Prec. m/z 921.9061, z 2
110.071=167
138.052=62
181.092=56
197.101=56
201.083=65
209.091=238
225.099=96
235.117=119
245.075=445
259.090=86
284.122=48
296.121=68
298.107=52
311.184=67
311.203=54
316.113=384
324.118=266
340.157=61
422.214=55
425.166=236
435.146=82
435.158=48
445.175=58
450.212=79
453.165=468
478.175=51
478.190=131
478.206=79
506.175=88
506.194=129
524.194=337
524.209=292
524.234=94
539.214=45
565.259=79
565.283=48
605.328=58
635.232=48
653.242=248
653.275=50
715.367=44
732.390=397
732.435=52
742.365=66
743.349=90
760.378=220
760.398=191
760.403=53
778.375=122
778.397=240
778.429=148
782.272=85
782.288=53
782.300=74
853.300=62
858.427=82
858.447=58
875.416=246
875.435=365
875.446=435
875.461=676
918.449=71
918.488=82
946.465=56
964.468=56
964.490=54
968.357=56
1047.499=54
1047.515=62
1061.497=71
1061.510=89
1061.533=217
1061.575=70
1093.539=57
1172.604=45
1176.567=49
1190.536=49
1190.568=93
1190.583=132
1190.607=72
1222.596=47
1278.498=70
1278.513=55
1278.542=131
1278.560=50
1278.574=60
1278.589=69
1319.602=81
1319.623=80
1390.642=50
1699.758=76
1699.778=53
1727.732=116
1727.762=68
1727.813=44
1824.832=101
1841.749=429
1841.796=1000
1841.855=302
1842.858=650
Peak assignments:
| m/z | ion |
|---|---|
| 340.157 | y3 +SHP |
| 565.283 | y5 +PQ |
| 778.397 | y7 +GR |
| 875.446 | y8 +P |
| 1061.533 | y9 +W |
| 1190.568 | y10 +E |
| 1319.623 | y11 +E |
| 1390.642 | y12 +A |
| 209.091 | b2 +[Gln->pyro-Glu]-QP |
| 324.118 | b3 +D |
| 453.165 | b4 +E |
| 524.194 | b5 +A |
| 653.242 | b6 +E |
| 782.288 | b7 +E |
| 968.357 | b8 +W |
| 1278.542 | b11 +PGR |
| 1727.732 | b15 |
| 235.117 | y2-H2O |
| 450.212 | y4-H2O |
| 760.378 | y7-H2O |
| 858.427 | y8-NH3 |
| 435.146 | b4-H2O |
| 506.194 | b5-H2O |
| 635.232 | b6-H2O |
| 296.121 | a3 |
| 425.166 | a4 |
| 311.184 | internal PGR |
| 316.113 | internal DEA |
| 110.071 | H immonium |
Interpretation: [Gln->pyro-Glu]-QPDEAEEWPGRPQSHP
Confidence: 0.99
Modifications: cyclisation to pyroglutamate on the N-terminus | Formula: C80H111N23O28 | Mass error: +0.4 ppm | Intensity explained: 35% | Source protein: Proline-rich transmembrane protein 3 (PRRT3, Q5FWE3) | Protein positions: 389-404 | Order taken from the database: Q1-P2, G10-R11, P12-Q13, S14-H15

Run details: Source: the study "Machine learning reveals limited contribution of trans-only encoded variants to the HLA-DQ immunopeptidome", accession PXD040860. The sample was sourced from Homo sapiens. The sample: run type: fraction series; strain: IHW09090; material: HLA-homozygous B lymphoblastoid cells; medium: RPMI with 15% fetal bovine serum and sodium pyruvate; extract: HLA-DQ-bound peptides (SPVL3 antibody affinity eluate); fraction: RP-HPLC fraction 19. No protease was added before measurement. The mass spectrometer was TripleTOF 5600.